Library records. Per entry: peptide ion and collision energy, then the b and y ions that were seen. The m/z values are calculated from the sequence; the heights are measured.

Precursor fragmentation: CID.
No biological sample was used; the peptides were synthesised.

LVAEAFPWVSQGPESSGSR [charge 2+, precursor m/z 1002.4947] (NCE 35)
406.2045:2 y4
413.2395:2 b4
484.2766:3 b5
493.2365:2 y5
496.2256:1 y10++
631.3450:16 b6
687.3259:7 y13++
719.3318:6 y7
728.3978:1 b7
760.8600:11 y14++
776.3533:22 y8
796.3786:3 y15++
860.8999:3 y16++
896.4185:7 y17++
904.4119:6 y9
914.4771:6 b8
991.4439:30 y10
1013.5455:5 b9
1090.5123:10 y11
1100.5775:4 b10
1228.6361:9 b11
1276.5917:4 y12
1285.6576:4 b12
1373.6444:100 y13
1511.7529:2 b14
1520.7129:15 y14
1591.7500:3 y15
1598.7849:1 b15
1685.8170:2 b16
1829.8705:2 b18

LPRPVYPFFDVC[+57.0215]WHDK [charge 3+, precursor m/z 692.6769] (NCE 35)
262.1397:7 y2
363.7185:6 b6++
367.2452:5 b3
373.1580:6 y5++
399.1987:12 y3
412.2449:23 b7++
422.6922:23 y6++
464.2980:4 b4
480.2056:15 y7++
485.7791:16 b8++
553.7398:43 y8++
559.3133:33 b9++
563.3664:24 b5
585.2780:31 y4
616.8268:39 b10++
627.2740:8 y9++
666.3610:32 b11++
675.8004:53 y10++
726.4297:100 b6
745.3086:59 y5
746.3763:30 b12++
757.3321:9 y11++
823.4825:3 b7
839.4160:4 b13++
844.3770:26 y6
855.3927:5 y13++
907.9454:47 b14++
933.4432:6 y14++
959.4040:55 y7
965.4589:47 b15++
970.5509:42 b8
981.9696:5 y15++
1106.4724:53 y8
1117.6193:7 b9
1232.6462:14 b10
1253.5408:13 y9
1331.7147:4 b11
1350.5936:5 y10

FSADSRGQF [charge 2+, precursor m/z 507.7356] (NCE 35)
166.0863:7 y1
235.1077:29 b2
294.1448:1 y2
297.6534:1 y5++
306.1448:2 b3
351.1663:3 y3
390.6854:13 y7++
421.1718:17 b4
425.1961:46 b8++
434.2014:7 y8++
594.2994:28 y5
664.3049:10 b6
709.3264:37 y6
721.3264:4 b7
780.3635:100 y7
849.3849:26 b8
867.3955:21 y8

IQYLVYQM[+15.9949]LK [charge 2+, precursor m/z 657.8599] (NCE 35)
242.1499:25 b2
260.1969:2 y2
405.2133:28 b3
407.2323:10 y3
518.2973:18 b4
535.2908:15 y4
537.2886:6 y8++
601.3179:6 y9++
617.3657:32 b5
698.3542:70 y5
780.4291:11 b6
797.4226:48 y6
908.4876:4 b7
910.5067:34 y7
1055.5231:6 b8
1073.5699:100 y8
1168.6071:17 b9

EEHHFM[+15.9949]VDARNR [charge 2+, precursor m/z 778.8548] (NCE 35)
396.1514:3 b3
516.3001:100 y4
533.2103:7 b4
581.2827:3 y9++
631.3270:10 y5
649.8122:53 y10++
680.2787:13 b5
714.3335:43 y11++
730.3954:27 y6
877.4308:7 y7
926.3825:7 b7
1024.4993:17 y8
1041.4094:63 b8
1382.5906:7 b11

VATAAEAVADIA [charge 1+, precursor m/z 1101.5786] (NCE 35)
543.2773:1 b6
614.3144:4 b7
713.3828:11 b8
784.4199:9 b9
899.4469:38 b10
1012.5309:100 b11

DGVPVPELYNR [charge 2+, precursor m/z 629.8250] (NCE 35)
272.1241:9 b3
396.2060:1 y6++
468.2453:8 b5
494.2665:100 y8++
543.8007:1 y9++
791.4046:21 y6
987.5258:50 y8

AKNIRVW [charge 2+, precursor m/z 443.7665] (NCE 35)
200.1394:20 b2
205.0972:11 y1
292.1874:2 b5++
304.1656:3 y2
314.1823:6 b3
341.7216:8 b6++
408.2480:20 y6++
427.2664:10 b4
460.2667:11 y3
573.3508:18 y4
583.3674:6 b5
682.4359:15 b6
687.3937:100 y5

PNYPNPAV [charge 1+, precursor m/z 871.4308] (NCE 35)
286.1761:29 y3
375.1663:21 b3
400.2191:4 y4
472.2191:4 b4
497.2718:100 y5
586.2620:59 b5
660.3351:50 y6
683.3148:4 b6
754.3519:53 b7
774.3781:2 y7

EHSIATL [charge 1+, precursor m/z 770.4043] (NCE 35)
233.1496:2 y2
267.1088:15 b2
304.1867:2 y3
354.1408:11 b3
417.2708:1 y4
467.2249:18 b4
504.3028:11 y5
538.2620:92 b5
639.3097:100 b6
641.3617:5 y6

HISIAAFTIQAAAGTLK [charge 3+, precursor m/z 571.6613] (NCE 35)
251.1503:3 b2
260.1969:7 y2
361.2445:34 y3
370.7081:4 b7++
380.2216:12 y8++
418.2660:45 y4
421.2320:30 b8++
436.7636:17 y9++
451.2664:3 b4
477.7740:34 b9++
487.2875:11 y10++
489.3031:38 y5
522.3035:14 b5
541.8033:12 b10++
560.3402:92 y6
577.3218:11 b11++
593.3406:16 b6
612.8404:24 b12++
631.3774:58 y7
648.3589:47 b13++
676.8697:39 b14++
727.3936:16 b15++
731.9169:3 y15++
740.4090:20 b7
759.4359:100 y8
783.9355:20 b16++
841.4567:26 b8
872.5200:11 y9
954.5407:8 b9
973.5677:4 y10

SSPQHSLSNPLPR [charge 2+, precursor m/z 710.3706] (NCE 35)
272.1241:10 b3
400.1827:1 b4
482.3085:23 y4
510.7829:23 y9++
537.2416:10 b5
574.8122:3 y10++
596.3515:14 y5
623.3386:100 y11++
624.2736:70 b6
666.8546:8 y12++
683.3835:43 y6
737.3577:6 b7
796.4676:21 y7
824.3897:5 b8
883.4996:44 y8
938.4326:13 b9
1020.5585:34 y9
1148.5695:16 b11
1245.6222:4 b12